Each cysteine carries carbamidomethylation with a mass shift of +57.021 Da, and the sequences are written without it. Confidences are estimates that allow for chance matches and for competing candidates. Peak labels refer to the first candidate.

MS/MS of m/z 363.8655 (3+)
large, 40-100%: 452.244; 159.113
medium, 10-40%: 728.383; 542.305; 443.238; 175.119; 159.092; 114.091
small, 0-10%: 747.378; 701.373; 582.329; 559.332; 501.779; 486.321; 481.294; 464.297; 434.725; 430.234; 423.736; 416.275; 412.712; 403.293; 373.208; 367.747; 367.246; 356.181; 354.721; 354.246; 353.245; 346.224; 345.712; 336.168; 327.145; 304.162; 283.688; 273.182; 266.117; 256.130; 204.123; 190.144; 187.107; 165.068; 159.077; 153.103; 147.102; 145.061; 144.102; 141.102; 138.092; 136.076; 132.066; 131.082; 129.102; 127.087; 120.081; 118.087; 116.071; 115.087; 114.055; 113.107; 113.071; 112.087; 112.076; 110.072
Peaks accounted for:
- y1, 175.119
- y2, 304.162
- y4, 559.332
- y5^2, 373.208
- y6^2, 423.736
- y7^2, 452.244
- y8^2, 501.779
- b2, 187.107
- y3-NH3, 443.238
- y4-NH3, 542.305
- y5-NH3, 728.383
- a2, 159.113
- int GT-CO, 131.082
- int GT, 159.077
- imm R-NH3, 112.087
- imm W, 159.092
Candidate peptides:
1. SVGTWVRER (prob. 99%)
Mods: none
Elemental formula: C47H76N16O14
Error: +1.8 ppm
Share of listed intensity explained: 64%
Bond coverage: 7 of 8
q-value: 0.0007
From protein: KN motif and ankyrin repeat domain-containing protein 2 (KANK2, Q63ZY3)
Position in protein: 266-274
Taxon: Homo sapiens

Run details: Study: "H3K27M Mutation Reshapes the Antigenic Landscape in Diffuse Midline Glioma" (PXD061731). The analysed material came from Homo sapiens. Experimental condition: strain: BT245; material: cells; genotype: H3K27M knockout (mutant H3F3A allele disrupted); health: diffuse midline glioma, H3K27-altered; treatment: untreated; medium: tumour stem medium; extract: HLA class I immunoprecipitation (W6/32). These are peptides measured without any protease digest. The fragmentation method was HCD, and the measurements were made on Orbitrap Exploris 480.